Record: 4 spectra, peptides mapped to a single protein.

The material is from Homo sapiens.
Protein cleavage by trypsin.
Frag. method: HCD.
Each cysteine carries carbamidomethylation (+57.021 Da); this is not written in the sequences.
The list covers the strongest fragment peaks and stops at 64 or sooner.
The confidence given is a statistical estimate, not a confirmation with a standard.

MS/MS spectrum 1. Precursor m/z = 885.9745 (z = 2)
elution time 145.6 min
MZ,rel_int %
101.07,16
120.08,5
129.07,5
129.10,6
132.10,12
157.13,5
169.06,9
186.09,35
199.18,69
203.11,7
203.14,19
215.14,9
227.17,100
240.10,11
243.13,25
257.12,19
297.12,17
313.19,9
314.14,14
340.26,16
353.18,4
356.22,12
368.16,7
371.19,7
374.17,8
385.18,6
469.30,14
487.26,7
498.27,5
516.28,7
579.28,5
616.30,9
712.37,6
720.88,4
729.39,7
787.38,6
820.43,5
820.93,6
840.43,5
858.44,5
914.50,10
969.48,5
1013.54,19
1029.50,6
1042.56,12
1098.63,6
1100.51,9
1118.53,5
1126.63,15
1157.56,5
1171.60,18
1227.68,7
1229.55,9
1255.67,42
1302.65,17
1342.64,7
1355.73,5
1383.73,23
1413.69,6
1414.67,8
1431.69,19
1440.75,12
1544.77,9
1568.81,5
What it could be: {"LLIEMEQRLEQGQAI": "99%"}
Fragment assignments: y1 132.10, y2 203.14, y5 516.28, y8 914.50, y9 1042.56, y10 1171.60, y11 1302.65, y12 1431.69, y13 1544.77, b2 227.17, b3 340.26, b4 469.30, b8 1013.54, b9 1126.63, b10 1255.67, b11 1383.73, b12 1440.75, b12²⁺ 720.88, b13 1568.81, b14²⁺ 820.43, y3-H2O 313.19, y4-NH3 371.19, y12-H2O 1413.69, y12-NH3 1414.67, y14-NH3²⁺ 820.93, b8-H2O²⁺ 498.27, a2 199.18, a9 1098.63, a10 1227.68, a11 1355.73, internal QG 186.09, internal IE-CO 215.14, internal IE 243.13, internal GQA 257.12, internal QGQ 314.14, internal LIE 356.22, internal IEM 374.17, internal QGQA 385.18, internal LIEM 487.26, imm(Q) 101.07

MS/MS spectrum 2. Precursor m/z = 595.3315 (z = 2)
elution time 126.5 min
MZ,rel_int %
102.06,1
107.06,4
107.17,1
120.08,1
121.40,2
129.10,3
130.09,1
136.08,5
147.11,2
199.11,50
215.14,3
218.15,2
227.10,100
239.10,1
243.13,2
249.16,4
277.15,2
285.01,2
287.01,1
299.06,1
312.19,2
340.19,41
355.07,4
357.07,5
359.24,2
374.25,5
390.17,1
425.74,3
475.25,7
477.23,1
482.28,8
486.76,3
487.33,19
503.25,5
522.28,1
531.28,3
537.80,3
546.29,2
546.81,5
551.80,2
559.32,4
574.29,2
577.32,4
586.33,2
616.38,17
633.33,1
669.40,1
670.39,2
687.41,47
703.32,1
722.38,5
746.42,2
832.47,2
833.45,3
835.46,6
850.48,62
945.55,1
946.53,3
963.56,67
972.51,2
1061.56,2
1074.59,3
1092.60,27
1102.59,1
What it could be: {"PELYAELRAK": "99%"}
Fragment assignments: y1 147.11, y2 218.15, y3 374.25, y4 487.33, y5 616.38, y6 687.41, y7 850.48, y7²⁺ 425.74, y8 963.56, y8²⁺ 482.28, y9 1092.60, y9²⁺ 546.81, b2 227.10, b3 340.19, b4 503.25, b5 574.29, b6 703.32, b8 972.51, b8²⁺ 486.76, b9²⁺ 522.28, y1-H2O 129.10, y1-NH3 130.09, y6-H2O 669.40, y6-NH3 670.39, y7-H2O 832.47, y7-NH3 833.45, y8-H2O 945.55, y8-NH3 946.53, y9-H2O 1074.59, y9-H2O²⁺ 537.80, a2 199.11, a3 312.19, a4 475.25, a5 546.29, prec-H2O²⁺ 586.33, internal EL-CO 215.14, internal EL 243.13, internal LY-CO 249.16, internal LY 277.15, internal ELYA 477.23, imm(E) 102.06, imm(Y) 136.08

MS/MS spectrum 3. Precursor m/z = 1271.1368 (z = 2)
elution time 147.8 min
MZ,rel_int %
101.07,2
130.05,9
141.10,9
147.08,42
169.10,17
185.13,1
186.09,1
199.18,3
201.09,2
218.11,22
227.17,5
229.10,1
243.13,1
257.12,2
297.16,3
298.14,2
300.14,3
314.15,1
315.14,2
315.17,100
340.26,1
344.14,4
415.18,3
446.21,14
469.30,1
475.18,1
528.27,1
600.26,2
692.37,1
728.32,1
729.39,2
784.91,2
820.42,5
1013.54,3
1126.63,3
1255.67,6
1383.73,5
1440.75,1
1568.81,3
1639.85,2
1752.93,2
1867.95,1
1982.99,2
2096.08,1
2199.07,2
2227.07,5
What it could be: {"LLIEMEQRLEQGQAIDDLMPAQ": "99%"}
Fragment assignments: y1 147.08, y2 218.11, y3 315.17, y4 446.21, b2 227.17, b3 340.26, b4 469.30, b8 1013.54, b9 1126.63, b10 1255.67, b11 1383.73, b11²⁺ 692.37, b12 1440.75, b13 1568.81, b13²⁺ 784.91, b14 1639.85, b14²⁺ 820.42, b15 1752.93, b16 1867.95, b17 1982.99, b18 2096.08, y1-NH3 130.05, y2-NH3 201.09, y3-H2O 297.16, y3-NH3 298.14, a2 199.18, internal PA-CO 141.10, internal PA 169.10, internal AI 185.13, internal QG 186.09, internal MP 229.10, internal IE 243.13, internal GQA 257.12, internal MPA 300.14, internal QGQ 314.15, internal IDD 344.14, internal AIDD 415.18, internal DDLM 475.18, imm(Q) 101.07

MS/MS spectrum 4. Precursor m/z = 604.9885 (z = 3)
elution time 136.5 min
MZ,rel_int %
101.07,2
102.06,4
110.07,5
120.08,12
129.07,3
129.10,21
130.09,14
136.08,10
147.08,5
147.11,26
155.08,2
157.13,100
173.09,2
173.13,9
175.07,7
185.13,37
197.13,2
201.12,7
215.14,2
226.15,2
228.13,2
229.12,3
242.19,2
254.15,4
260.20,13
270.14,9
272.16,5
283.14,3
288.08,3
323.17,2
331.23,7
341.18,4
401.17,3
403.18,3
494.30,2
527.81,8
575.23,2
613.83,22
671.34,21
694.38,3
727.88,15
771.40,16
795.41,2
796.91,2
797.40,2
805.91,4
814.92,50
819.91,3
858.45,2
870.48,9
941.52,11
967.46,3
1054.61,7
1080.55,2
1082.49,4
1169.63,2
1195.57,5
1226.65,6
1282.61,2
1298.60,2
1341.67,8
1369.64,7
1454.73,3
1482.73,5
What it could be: {"ALSSLDGDLAGRYYALK": "99%"}
Fragment assignments: y1 147.11, y2 260.20, y3 331.23, y4 494.30, y7 870.48, y8 941.52, y9 1054.61, y9²⁺ 527.81, y10 1169.63, y11 1226.65, y11²⁺ 613.83, y12 1341.67, y12²⁺ 671.34, y13²⁺ 727.88, y14²⁺ 771.40, y15²⁺ 814.92, b2 185.13, b3 272.16, b14 1482.73, y1-H2O 129.10, y1-NH3 130.09, y2-H2O 242.19, y15-H2O²⁺ 805.91, b3-H2O 254.15, b4-H2O 341.18, a2 157.13, a14 1454.73, internal AG-CO 101.07, internal AG 129.07, internal SS-CO 147.08, internal LS-CO 173.13, internal SS 175.07, internal LS 201.12, internal LD 229.12, internal DGD 288.08, internal LDGD 401.17, internal SSLD 403.18, imm(Y) 136.08

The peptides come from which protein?
Creatine kinase B-type (CKB, P12277).

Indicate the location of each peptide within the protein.
PELYAELRAK (36-45), ALSSLDGDLAGRYYALK (161-177), LLIEMEQRLEQGQAI (359-373), LLIEMEQRLEQGQAIDDLMPAQ (359-380).

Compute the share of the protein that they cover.
The peptides include 49 of the 381 residues of the protein (13%).